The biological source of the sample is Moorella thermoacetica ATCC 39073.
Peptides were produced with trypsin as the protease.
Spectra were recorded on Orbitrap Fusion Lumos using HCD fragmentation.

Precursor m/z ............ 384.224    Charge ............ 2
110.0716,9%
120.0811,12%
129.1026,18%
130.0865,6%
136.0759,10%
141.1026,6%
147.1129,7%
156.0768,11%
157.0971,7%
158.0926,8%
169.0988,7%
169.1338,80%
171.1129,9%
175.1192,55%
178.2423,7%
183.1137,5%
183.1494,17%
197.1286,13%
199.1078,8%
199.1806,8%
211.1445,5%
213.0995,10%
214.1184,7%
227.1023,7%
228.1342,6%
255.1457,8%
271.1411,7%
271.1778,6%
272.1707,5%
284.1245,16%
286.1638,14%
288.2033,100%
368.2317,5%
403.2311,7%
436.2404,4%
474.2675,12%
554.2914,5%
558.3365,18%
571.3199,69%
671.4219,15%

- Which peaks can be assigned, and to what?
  {"288.2033": "y2", "169.1338": "a2", "571.3199": "y5", "175.1192": "y1", "284.1245": "internal-PAD", "286.1638": "y5^2", "197.1286": "b2", "474.2675": "y4", "158.0926": "y1-NH3", "403.2311": "y3", "169.0988": "internal-PA", "271.1778": "y2-NH3", "141.1026": "internal-PA-CO", "554.2914": "y5-NH3"}

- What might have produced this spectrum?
  #1 PVPADIR: confident, 99%

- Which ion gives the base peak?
  The peak at m/z 288.2033 is y2: the last 2 residues (IR), charge 1+.